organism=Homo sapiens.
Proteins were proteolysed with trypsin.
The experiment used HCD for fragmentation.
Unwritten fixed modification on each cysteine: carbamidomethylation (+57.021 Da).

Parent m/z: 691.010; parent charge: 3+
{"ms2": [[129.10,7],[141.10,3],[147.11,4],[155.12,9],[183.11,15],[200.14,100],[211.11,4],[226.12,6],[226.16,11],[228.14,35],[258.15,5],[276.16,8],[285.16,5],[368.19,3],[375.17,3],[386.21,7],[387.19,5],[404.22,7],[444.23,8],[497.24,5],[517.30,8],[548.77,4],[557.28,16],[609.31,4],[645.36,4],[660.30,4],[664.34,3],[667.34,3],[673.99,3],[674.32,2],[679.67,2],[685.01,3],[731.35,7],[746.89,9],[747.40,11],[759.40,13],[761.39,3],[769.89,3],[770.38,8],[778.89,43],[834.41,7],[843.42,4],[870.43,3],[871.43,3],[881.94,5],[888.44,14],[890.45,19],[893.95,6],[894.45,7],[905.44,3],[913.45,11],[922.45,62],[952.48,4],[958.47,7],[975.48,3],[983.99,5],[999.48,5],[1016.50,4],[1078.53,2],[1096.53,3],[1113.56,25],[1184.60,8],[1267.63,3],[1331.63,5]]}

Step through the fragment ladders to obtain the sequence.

The 3+ precursor at m/z 691.010 corresponds to a neutral mass of 2070.008 Da.

With water plus a proton (19.018) as the starting point, the y ladder from the C-terminus reads:
y1 147.11: +128.09 = K
y2 276.16: +129.05 = E
y3 404.22: +128.06 = Q
y4 517.30: +113.08 = L/I
y5 645.36: +128.06 = Q
y6 759.40: +114.04 = N
y7 888.44: +129.04 = E
y8 1016.50: +128.06 = Q
y9 1113.56: +97.06 = P
y10 1184.60: +71.04 = A
y11 1331.63: +147.03 = M(+15.99)
From the final y ion to the full peptide (MH+): 739.39 = an unresolved gap

b series, N-terminal end first, starting from the mass of a proton (1.007):
b2 228.14: +227.13 = maybe A + R, or L/I + N, or Q + V; order not shown
b3 285.16: +57.02 = G
b4 386.21: +101.05 = T
b(n) 958.47: +572.26 = an unresolved gap

b 386.21 plus y 1331.63 differs from the neutral mass plus two protons by 354.18 = an unresolved gap

Putting the steps together: [227.13]GT[354.18]M[Oxidation]APQENQLQEK. This is not a full sequence. Any L could be I.

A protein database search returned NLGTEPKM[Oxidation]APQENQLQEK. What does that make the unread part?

- NL: calculated 227.127, observed 227.13
- EPK: calculated 354.190, observed 354.18
The whole peptide comes to 2070.005 Da, against 2070.008 measured.

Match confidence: 0.99
Peaks accounted for: y1-H2O+ 129.10, y1+ 147.11, a2+ 200.14, b2-NH3+ 211.11, internal PQ 226.12, internal PK 226.16, b2+ 228.14, y2-H2O+ 258.15, y2+ 276.16, b3+ 285.16, b4-H2O+ 368.19, b4+ 386.21, y3-NH3+ 387.19, y3+ 404.22, internal PKM[Oxidation]A 444.23, b5-H2O+ 497.24, y4+ 517.30, y9-NH3++ 548.77, y9++ 557.28, y5+ 645.36, p-H2O+++ 685.01, y13-CH4SO++ 746.89, y13-CH4SO++ isotope 747.40, y6+ 759.40, y13-H2O++ 769.89, y13-NH3++ 770.38, y13++ 778.89, b15++ 834.41, y14++ 843.42, y7-H2O+ 870.43, y7-NH3+ 871.43, y7+ 888.44, y16-CH4SO++ 890.45, y15++ 893.95, y15++ isotope 894.45, y16-H2O++ 913.45, y16++ 922.45, b9+ 958.47, y8-NH3+ 999.48, y8+ 1016.50, y9-NH3+ 1096.53, y9+ 1113.56, y10+ 1184.60, y11-CH4SO+ 1267.63, y11+ 1331.63